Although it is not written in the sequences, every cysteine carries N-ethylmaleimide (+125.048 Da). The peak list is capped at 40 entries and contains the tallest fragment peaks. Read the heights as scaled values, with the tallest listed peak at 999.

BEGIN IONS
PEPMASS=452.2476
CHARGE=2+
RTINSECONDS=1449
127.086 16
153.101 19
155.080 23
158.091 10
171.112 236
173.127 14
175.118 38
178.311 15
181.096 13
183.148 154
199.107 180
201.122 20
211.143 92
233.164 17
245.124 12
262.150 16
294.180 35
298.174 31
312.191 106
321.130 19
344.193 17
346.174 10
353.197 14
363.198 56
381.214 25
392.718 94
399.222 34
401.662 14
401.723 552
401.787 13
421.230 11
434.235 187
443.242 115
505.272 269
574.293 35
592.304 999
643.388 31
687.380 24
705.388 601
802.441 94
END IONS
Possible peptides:
  TPLSAATSR | 0.99
Modified residues: none; Monoisotopic mass: 902.4821 Da; Intensity explained: 96%; Bonds covered: 8 of 8; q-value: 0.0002; Neutral mass: 902.481 Da; Residues the ladder does not order: none
Matched peaks: 158.091 is y1-NH3, 171.112 is a2, 173.127 is int LS-CO, 175.118 is y1, 181.096 is b2-H2O, 183.148 is int PL-CO, 199.107 is b2, 201.122 is int LS, 211.143 is int PL, 245.124 is y2-NH3, 262.150 is y2, 294.180 is b3-H2O, 298.174 is int PLS, 312.191 is b3, 344.193 is y7-H2O++, 346.174 is y3-NH3, 353.197 is y7++, 363.198 is y3, 381.214 is b4-H2O, 392.718 is y8-H2O++, 399.222 is b4, 401.723 is y8++, 434.235 is y4, 443.242 is prec-H2O++, 505.272 is y5, 574.293 is y6-H2O, 592.304 is y6, 687.380 is y7-H2O, 705.388 is y7, 802.441 is y8

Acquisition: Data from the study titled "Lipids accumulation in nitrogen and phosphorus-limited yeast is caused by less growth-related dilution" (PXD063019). Organisms in this study: Yarrowia lipolytica and Rhodotorula toruloides. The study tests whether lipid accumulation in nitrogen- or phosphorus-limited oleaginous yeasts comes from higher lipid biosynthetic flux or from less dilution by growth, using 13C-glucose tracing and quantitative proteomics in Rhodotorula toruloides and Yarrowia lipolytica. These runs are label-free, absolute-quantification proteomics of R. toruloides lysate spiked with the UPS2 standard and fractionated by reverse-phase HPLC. Sample details: strain: IFO0880; material: cells; method: label-free data-dependent acquisition, Orbitrap Fusion Lumos. Digestion enzyme: trypsin. Fragmentation | HCD.